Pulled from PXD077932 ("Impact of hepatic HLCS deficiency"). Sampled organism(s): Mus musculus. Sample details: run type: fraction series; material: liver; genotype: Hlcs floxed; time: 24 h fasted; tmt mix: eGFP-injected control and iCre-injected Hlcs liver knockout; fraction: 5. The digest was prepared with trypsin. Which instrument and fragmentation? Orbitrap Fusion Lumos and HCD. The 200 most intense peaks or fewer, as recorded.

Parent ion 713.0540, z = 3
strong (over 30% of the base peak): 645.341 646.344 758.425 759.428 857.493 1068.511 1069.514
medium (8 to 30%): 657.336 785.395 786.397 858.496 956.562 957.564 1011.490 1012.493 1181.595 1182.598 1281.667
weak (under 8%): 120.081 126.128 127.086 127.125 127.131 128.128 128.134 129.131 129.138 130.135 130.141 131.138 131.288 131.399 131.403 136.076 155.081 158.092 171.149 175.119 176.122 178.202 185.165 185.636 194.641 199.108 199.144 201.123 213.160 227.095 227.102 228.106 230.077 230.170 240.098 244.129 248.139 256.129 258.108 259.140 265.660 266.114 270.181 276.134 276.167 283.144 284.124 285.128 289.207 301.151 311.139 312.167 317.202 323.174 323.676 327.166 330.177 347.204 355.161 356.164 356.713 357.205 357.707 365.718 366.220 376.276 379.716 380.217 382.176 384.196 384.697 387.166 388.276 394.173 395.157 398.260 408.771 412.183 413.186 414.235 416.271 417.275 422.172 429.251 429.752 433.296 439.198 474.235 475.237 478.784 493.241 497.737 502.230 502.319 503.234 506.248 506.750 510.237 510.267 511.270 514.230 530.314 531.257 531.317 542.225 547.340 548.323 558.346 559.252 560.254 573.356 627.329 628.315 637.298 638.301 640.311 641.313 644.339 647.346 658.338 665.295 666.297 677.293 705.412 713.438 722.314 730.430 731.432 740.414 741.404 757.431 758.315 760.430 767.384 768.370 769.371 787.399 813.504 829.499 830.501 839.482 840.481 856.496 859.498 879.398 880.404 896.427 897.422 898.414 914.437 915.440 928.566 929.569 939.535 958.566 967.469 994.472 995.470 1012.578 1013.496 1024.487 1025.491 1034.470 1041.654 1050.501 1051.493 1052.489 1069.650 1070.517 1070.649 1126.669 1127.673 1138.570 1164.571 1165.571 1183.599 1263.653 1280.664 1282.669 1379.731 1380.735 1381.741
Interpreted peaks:
- 175.119: y1
- 276.167: y2
- 347.204: y3
- 510.267: y4
- 657.336: y5
- 785.395: y6
- 914.437: y7
- 1011.490: y8
- 506.248: y8++
- 1068.511: y9
- 1181.595: y10
- 1280.664: y11
- 1379.731: y12
- 317.202: b1
- 416.271: b2
- 530.314: b3
- 645.341: b4
- 758.425: b5
- 857.493: b6
- 956.562: b7
- 1069.650: b8
- 1126.669: b9
- 158.092: y1-NH3
- 259.140: y2-NH3
- 330.177: y3-NH3
- 493.241: y4-NH3
- 640.311: y5-NH3
- 767.384: y6-H2O
- 768.370: y6-NH3
- 384.196: y6-H2O++
- 896.427: y7-H2O
- 994.472: y8-NH3
- 497.737: y8-NH3++
- 1050.501: y9-H2O
- 1051.493: y9-NH3
- 1164.571: y10-NH3
- 398.260: b2-H2O
- 627.329: b4-H2O
- 628.315: b4-NH3
- 740.414: b5-H2O
- 741.404: b5-NH3
- 839.482: b6-H2O
- 939.535: b7-NH3
- 289.207: a1
- 388.276: a2
- 502.319: a3
- 730.430: a5
- 829.499: a6
- 928.566: a7
- 1041.654: a8
- 127.086: int. GP-CO
- 155.081: int. GP
- 171.149: int. VV-CO
- 185.165: int. IV-CO
- 199.108: int. PE-CO
- 199.144: int. VV
- 213.160: int. IV
- 227.102: int. PE
- 230.077: int. ND
- 240.098: int. EQ-H2O
- 248.139: int. QF-CO
- 258.108: int. EQ
- 266.114: int. GPE-H2O
- 270.181: int. VLG
- 276.134: int. QF
- 283.144: int. FY-CO
- 284.124: int. GPE
- 311.139: int. FY
- 355.161: int. PEQ
- 382.176: int. FYA
- 412.183: int. GPEQ
- 439.198: int. QFY
- 502.230: int. PEQF
- 510.237: int. QFYA
- 665.295: int. PEQFY
- 120.081: F immonium
- 136.076: Y immonium
- 230.170: intact tag
- 126.128: tag reporter
- 127.125: tag reporter
- 127.131: tag reporter
- 128.128: tag reporter
- 128.134: tag reporter
- 129.131: tag reporter
- 129.138: tag reporter
- 130.135: tag reporter
- 130.141: tag reporter
- 131.138: tag reporter
- 176.122: y1 isotope
- 228.106: int. PE isotope
- 285.128: int. GPE isotope
- 356.164: int. PEQ isotope
- 384.697: y6-H2O++ isotope
- 413.186: int. GPEQ isotope
- 417.275: b2 isotope
- 503.234: int. PEQF isotope
- 506.750: y8++ isotope
- 511.270: y4 isotope
- 531.317: b3 isotope
- 641.313: y5-NH3 isotope
- 646.344: b4 isotope
- 647.346: b4 2nd isotope
- 658.338: y5 isotope
- 666.297: int. PEQFY isotope
- 731.432: a5 isotope
- 759.428: b5 isotope
- 760.430: b5 2nd isotope
- 769.371: y6-NH3 isotope
- 786.397: y6 isotope
- 787.399: y6 2nd isotope
- 830.501: a6 isotope
- 840.481: b6-H2O isotope
- 858.496: b6 isotope
- 859.498: b6 2nd isotope
- 897.422: y7-H2O isotope
- 915.440: y7 isotope
- 929.569: a7 isotope
- 957.564: b7 isotope
- 958.566: b7 2nd isotope
- 995.470: y8-NH3 isotope
- 1012.493: y8 isotope
- 1013.496: y8 2nd isotope
- 1052.489: y9-NH3 isotope
- 1069.514: y9 isotope
- 1070.517: y9 2nd isotope
- 1070.649: b8 isotope
- 1127.673: b9 isotope
- 1165.571: y10-NH3 isotope
- 1182.598: y10 isotope
- 1183.599: y10 2nd isotope
Best match: [TMT6plex]-SVNDIVVLGPEQFYATR (confidence 99%)
PTMs: a TMT 6/10/11-plex tag on the N-terminus
Molecular formula: C94[13C]4H154N23[15N]O29
Calculated monoisotopic mass: 2136.1418 Da
Intensity explained: 91%
Bond coverage: 16 of 16
Source protein: Serum paraoxonase/lactonase 3 (Pon3, Q62087)
Protein positions: 165-181
Organism: Mus musculus
Measured neutral mass: 2136.140 Da
Residues the ladder does not order: none